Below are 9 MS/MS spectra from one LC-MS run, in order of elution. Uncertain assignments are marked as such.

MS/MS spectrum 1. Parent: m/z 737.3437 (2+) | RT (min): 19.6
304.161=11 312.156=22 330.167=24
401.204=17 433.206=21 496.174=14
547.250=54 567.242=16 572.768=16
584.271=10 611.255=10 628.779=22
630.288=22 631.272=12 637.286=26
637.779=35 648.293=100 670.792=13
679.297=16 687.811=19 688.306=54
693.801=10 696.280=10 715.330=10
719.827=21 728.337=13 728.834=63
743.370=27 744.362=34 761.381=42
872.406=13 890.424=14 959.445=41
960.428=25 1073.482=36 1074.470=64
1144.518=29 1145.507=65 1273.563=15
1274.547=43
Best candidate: VTEANS(-18.01)ELTNEER [0.85]
Mass error: -1.0 ppm
Matched intensity: 67%
Order taken from the database: E12-R13
Annotated peaks: y(2) 304.161, b(3)-H2O 312.156, b(3) 330.167, b(4) 401.204, y(3) 433.206, y(4) 547.250, b(6)-NH3 567.242, y(10)^2 572.768, b(6) 584.271, y(11)-NH3^2 628.779, y(5)-H2O 630.288, y(5)-NH3 631.272, y(11)^2 637.286, y(5) 648.293, y(12)-NH3^2 679.297, y(12)^2 687.811, b(7)-NH3 696.280, p-H2O^2 728.337, p-NH3^2 728.834, y(6)-H2O 743.370, y(6)-NH3 744.362, y(6) 761.381, y(7)-H2O 872.406, y(7) 890.424, y(8) 959.445, y(9) 1073.482, y(10) 1144.518, y(11) 1273.563

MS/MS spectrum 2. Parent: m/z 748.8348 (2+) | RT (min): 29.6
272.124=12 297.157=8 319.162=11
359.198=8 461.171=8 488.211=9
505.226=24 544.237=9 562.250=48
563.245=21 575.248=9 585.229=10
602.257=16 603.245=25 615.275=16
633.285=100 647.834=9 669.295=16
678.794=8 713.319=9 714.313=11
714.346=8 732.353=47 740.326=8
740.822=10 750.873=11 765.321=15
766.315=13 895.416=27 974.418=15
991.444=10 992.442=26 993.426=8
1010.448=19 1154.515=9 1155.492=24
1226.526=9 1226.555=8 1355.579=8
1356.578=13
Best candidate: unidentified

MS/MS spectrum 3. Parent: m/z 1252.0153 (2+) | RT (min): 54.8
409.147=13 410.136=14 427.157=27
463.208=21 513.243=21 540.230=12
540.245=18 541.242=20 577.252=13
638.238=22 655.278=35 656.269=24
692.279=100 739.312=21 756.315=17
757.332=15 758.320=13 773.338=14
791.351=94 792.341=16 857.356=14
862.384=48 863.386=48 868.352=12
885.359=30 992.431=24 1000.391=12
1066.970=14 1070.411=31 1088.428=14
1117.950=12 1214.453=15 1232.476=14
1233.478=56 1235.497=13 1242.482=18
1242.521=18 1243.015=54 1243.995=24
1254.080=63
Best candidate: ENNGID(+14.02)TEDSYPYEAVDNQC(+57.02)R [0.10]; or ENNGIDTED(+14.02)SYPYEAVDNQC(+57.02)R [0.10]; or E(+14.02)NNGIDTEDSYPYEAVDNQC(+57.02)R [0.05]; or ENNGIDTEDSYPYE(+14.02)AVDNQC(+57.02)R [0.05]
Localization is not certain.
Annotated peaks for the leading candidate: y(3) 463.208, y(4) 577.252, y(5) 692.279, y(6)-H2O 773.338, y(6) 791.351, y(7) 862.384, y(7)+i 863.386, p-H2O^2 1243.015

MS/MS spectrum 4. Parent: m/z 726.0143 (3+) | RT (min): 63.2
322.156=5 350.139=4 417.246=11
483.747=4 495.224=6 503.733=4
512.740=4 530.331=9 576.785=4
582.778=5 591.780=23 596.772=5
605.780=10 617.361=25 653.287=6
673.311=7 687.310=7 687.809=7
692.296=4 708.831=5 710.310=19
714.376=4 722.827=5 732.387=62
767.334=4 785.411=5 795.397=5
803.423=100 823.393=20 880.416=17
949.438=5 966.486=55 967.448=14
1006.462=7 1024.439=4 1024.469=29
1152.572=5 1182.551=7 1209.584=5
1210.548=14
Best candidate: unknown

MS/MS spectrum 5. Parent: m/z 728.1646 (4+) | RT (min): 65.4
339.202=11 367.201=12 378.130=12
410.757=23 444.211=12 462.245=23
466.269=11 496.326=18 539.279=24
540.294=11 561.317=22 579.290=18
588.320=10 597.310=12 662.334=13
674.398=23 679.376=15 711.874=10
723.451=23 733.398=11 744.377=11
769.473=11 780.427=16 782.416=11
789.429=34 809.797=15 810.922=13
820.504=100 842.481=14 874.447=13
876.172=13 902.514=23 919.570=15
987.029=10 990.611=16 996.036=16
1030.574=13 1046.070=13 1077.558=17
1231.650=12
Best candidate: EGVVVAEKD(+14.02)FGLDKHPAIAVPNIHVIK [0.10]; or EGVVVAEKDFGLD(+14.02)KHPAIAVPNIHVIK [0.10]; or EGVVVAE(+14.02)KDFGLDKHPAIAVPNIHVIK [0.10]
Localization is not certain.
Annotated peaks for the leading candidate: b(4)-H2O 367.201, y(7)^2 410.757, b(9)-H2O^2 462.245, b(5)-H2O 466.269, y(4) 496.326, int PNIHV 561.317, int PNIHVI 674.398, y(6) 723.451, b(15)-H2O^2 810.922, y(7) 820.504, y(23)^3 842.481, y(8) 919.570, b(19)-H2O^2 987.029, y(9) 990.611, b(19)^2 996.036

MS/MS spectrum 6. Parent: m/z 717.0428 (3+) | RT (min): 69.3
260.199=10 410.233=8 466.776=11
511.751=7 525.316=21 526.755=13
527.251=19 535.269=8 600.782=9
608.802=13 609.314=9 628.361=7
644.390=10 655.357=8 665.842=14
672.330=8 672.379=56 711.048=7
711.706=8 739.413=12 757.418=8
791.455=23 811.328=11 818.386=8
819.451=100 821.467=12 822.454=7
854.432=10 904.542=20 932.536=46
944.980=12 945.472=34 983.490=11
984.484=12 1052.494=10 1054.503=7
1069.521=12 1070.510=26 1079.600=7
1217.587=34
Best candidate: RPLSAFFLFSQ(-17.03)DERPDIK [0.40]
Annotated peaks: y(2) 260.199, b(7)^2 410.233, b(8)^2 466.776, b(5) 525.316, y(9)-H2O^2 526.755, y(9)-NH3^2 527.251, y(10)-NH3^2 600.782, a(6) 644.390, b(6)-NH3 655.357, y(11)^2 665.842, b(6) 672.379, p-H2O^3 711.048, y(6)-H2O 739.413, y(6) 757.418, a(7) 791.455, b(7) 819.451, y(7)-H2O 854.432, a(8) 904.542, b(8) 932.536, b(16)^2 945.472, y(8) 983.490, y(9)-H2O 1052.494, y(9) 1070.510, b(9) 1079.600, y(10) 1217.587

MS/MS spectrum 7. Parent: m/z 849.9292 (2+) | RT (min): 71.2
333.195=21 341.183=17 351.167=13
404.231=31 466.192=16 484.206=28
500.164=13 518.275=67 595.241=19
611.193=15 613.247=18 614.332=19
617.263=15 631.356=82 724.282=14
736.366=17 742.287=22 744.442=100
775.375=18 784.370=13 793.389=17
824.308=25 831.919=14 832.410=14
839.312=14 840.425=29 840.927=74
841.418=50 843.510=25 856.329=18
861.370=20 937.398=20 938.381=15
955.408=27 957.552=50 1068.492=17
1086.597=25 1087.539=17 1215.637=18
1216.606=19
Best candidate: LN(-17.03)GTDEENVILNAWK [0.70]
Annotated peaks: y(2) 333.195, b(4)-H2O 351.167, y(3) 404.231, b(5)-H2O 466.192, b(5) 484.206, y(4) 518.275, b(6)-H2O 595.241, b(6) 613.247, y(5)-NH3 614.332, y(5) 631.356, b(7)-H2O 724.282, y(13)-NH3^2 736.366, b(7) 742.287, y(6) 744.442, y(14)-H2O^2 784.370, y(14)^2 793.389, b(8)-NH3 839.312, p-H2O^2 840.927, p-NH3^2 841.418, y(7) 843.510, b(8) 856.329, b(9)-H2O 937.398, b(9)-NH3 938.381, b(9) 955.408, y(8) 957.552, b(10) 1068.492, y(9) 1086.597, y(10) 1215.637

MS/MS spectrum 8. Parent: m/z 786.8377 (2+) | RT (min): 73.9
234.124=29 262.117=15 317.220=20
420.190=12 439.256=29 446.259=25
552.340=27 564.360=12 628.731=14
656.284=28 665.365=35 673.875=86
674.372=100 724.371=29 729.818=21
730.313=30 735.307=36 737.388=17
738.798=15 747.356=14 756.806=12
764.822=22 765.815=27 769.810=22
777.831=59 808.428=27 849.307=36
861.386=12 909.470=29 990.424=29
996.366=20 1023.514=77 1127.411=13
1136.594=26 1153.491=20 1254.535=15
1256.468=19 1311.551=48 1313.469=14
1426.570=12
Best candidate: NFGTYEDFMEGLK + a sodium ion in place of a proton (+21.982 Da) (site open) [0.90]
Annotated peaks: a(2) 234.124, b(2) 262.117, y(3) 317.220, b(4) 420.190, y(4) 446.259, y(11)^2 656.284, y(6) 724.371, y(12)^2 729.818, y(12)^2+i 730.313, p-H2O^2 777.831, b(7) 849.307, y(8) 990.424, b(8) 996.366, b(9) 1127.411, y(9) 1153.491, y(10) 1254.535, b(10) 1256.468, y(11) 1311.551, b(11) 1313.469, b(12) 1426.570

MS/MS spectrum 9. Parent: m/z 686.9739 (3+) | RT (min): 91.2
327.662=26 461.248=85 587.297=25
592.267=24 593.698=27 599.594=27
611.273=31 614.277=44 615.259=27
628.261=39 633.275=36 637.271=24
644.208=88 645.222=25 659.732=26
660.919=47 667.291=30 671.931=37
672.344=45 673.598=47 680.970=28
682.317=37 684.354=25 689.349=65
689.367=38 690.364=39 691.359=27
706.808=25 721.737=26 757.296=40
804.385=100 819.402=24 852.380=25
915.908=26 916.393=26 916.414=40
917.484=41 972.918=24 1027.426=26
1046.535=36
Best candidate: LDFDDIEQQLDEVTNAR with a potassium ion in place of a proton (+37.956 Da) (unlocalised) [0.40]
Annotated peaks: y(4) 461.248, y(10)^2 587.297, b(5) 644.208, y(6)-NH3 672.344, p-H2O^3 680.970, y(6) 689.349, y(7) 804.385, y(15)^2 915.908, y(15)^2+i 916.414, y(8) 917.484

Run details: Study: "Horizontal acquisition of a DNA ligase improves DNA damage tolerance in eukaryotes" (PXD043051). Material from Adineta vaga was analysed. For digestion, trypsin was used. The data come from timsTOF Pro.